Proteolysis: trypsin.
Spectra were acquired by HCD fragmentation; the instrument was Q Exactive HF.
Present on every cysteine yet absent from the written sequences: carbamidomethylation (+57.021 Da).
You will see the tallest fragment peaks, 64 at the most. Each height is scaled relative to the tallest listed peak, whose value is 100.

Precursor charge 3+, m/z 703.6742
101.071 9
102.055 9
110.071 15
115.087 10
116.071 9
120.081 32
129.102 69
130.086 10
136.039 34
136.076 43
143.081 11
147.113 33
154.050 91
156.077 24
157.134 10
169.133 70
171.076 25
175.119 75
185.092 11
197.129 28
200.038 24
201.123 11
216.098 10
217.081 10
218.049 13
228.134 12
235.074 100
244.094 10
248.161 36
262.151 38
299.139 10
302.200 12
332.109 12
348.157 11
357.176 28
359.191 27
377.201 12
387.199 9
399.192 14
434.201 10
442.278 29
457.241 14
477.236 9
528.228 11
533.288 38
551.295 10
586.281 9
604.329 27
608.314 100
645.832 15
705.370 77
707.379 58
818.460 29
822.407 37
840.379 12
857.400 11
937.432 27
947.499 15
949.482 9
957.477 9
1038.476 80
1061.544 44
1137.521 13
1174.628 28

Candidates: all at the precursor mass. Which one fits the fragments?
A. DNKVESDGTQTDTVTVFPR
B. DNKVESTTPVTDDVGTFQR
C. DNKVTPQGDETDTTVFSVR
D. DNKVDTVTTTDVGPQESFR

B. Ion matches (b and y): 3 for A, 9 for B, 2 for C and 2 for D.

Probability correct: 99%
Marked peaks:
immonium Q	101.071
immonium E	102.055
immonium F	120.081
b3-NH3 2+	171.076
y1	175.119
int. TDD	332.109
int. GTFQ	434.201
b4	457.241
int. PVTDD	528.228
y4-H2O	533.288
y4	551.295
b5	586.281
y5	608.314
y6	707.379
y7	822.407
b8-H2O	857.400
y8	937.432
y9	1038.476